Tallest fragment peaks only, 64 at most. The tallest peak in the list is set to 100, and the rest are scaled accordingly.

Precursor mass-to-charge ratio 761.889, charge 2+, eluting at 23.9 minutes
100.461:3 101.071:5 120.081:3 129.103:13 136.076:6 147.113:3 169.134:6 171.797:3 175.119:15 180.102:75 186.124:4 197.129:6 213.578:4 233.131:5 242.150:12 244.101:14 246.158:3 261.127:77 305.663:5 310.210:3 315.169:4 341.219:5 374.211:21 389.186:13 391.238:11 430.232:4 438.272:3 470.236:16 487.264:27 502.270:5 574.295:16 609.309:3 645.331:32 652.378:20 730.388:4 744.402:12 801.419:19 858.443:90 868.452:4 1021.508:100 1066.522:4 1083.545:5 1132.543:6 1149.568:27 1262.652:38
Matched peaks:
* 175.119 = y1 +R
* 487.264 = y4 +PSQ
* 574.295 = y5 +S
* 645.331 = y6 +A
* 744.402 = y7 +V
* 801.419 = y8 +G
* 858.443 = y9 +G
* 1021.508 = y10 +Y
* 1149.568 = y11 +Q
* 1262.652 = y12 +L
* 261.127 = b2 +LM[+15.9949]
* 374.211 = b3 +L
* 502.270 = b4 +Q
* 470.236 = y4-NH3
* 1132.543 = y11-NH3
* 197.129 = b2-CH4SO
* 310.210 = b3-CH4SO
* 438.272 = b4-CH4SO
* 233.131 = a2
* 242.150 = internal LQ
* 315.169 = internal GVAS
* 389.186 = internal M[+15.9949]LQ
* 101.071 = imm Q
* 136.076 = imm Y
Assignment: LM[+15.9949]LQYGGVASPSQR [0.99]
PTMs: oxidation on M2 | Chemical formula: C65H107N19O21S | Calculated mass: 1521.7610 Da | Explained intensity: 74% | Backbone bonds with an ion: 10 of 13 | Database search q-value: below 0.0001 | Protein: Solute carrier family 25 member 32 (Slc25a32, Q8BMG8) | Measured neutral mass: 1521.763 Da | Residues whose order the peaks leave open: L1-M2, P11-Q13

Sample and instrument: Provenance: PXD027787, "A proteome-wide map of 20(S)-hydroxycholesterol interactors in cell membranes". Source species: Mus musculus. Sample conditions: strain: NIH3T3; material: cell lysate; extract: biotinylated 20(S)-hydroxycholesterol probe pulldown. Proteolytic enzyme: trypsin. Fragmented using HCD.